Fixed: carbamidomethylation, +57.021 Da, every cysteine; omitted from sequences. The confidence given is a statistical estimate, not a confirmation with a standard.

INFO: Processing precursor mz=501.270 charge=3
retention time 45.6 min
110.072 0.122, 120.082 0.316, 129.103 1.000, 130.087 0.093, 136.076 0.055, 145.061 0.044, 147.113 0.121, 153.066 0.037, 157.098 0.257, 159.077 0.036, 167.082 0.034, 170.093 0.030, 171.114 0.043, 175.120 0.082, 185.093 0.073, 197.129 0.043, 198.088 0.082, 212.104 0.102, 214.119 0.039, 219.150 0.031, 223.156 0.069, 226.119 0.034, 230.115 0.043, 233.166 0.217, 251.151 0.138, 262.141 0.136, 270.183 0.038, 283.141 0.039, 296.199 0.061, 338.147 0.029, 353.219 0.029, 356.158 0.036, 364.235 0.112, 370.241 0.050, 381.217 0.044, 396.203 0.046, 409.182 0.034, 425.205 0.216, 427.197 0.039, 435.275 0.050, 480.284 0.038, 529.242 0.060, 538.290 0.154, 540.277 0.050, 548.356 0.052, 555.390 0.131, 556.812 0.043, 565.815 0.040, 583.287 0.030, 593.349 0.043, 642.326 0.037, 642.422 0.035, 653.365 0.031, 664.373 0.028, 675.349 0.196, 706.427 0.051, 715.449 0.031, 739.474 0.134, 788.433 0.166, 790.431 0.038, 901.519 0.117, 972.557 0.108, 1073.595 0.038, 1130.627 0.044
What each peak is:
* 147.11 = y1 +K
* 262.14 = y2 +D
* 425.21 = y3 +Y
* 538.29 = y4 +I
* 675.35 = y5 +H
* 788.43 = y6 +L
* 901.52 = y7 +L
* 972.56 = y8 +A
* 1073.60 = y9 +T
* 1130.63 = y10 +G
* 565.82 = y10^2+
* 157.10 = b2 +GV
* 214.12 = b3 +G
* 130.09 = y1-NH3
* 556.81 = y10-H2O^2+
* 283.14 = b4-H2O
* 583.29 = b8-H2O
* 129.10 = a2
* 145.06 = GS internal
* 159.08 = SA internal
* 212.10 = AGT-H2O internal
* 223.16 = LH-CO internal
* 230.12 = AGT internal
* 251.15 = LH internal
* 364.24 = LLH internal
* 435.28 = ALLH internal
* 529.24 = HIYD internal
* 110.07 = imm. H
* 136.08 = imm. Y
Proposed sequence: GVGSAGTALLHIYDK (0.90)
Mods: none
Share of listed intensity explained: 63%
Protein: von Willebrand factor A domain-containing protein 2 (VWA2, Q5GFL6)

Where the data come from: The sample was sourced from Homo sapiens. Fragmentation method: HCD.